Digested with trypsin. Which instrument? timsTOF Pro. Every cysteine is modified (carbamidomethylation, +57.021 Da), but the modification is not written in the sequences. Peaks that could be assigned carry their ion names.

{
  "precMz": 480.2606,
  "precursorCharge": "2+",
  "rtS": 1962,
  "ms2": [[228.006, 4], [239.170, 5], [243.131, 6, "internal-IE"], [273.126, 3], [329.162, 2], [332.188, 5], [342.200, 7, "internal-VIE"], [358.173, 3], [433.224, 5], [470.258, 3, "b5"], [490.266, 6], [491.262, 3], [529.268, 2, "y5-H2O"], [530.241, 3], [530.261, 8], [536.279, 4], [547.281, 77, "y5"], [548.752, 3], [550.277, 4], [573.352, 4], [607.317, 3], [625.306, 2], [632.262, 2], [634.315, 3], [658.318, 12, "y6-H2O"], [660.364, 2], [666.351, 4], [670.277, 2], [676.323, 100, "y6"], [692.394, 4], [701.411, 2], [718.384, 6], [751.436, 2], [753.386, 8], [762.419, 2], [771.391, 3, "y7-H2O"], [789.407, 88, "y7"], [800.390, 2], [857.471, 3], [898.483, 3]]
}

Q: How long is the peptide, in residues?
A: A total of 9 residues.

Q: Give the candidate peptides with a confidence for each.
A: AVIEGLSDR
Confidence: 99%

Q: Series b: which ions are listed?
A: b5.

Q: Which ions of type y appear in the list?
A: y5, y6 and y7.

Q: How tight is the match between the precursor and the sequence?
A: -1.8 ppm, based on a calculated m/z of 480.2615.

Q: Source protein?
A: Small ribosomal subunit protein uS2 (rpsB, A5FJG9), residues 221 to 229.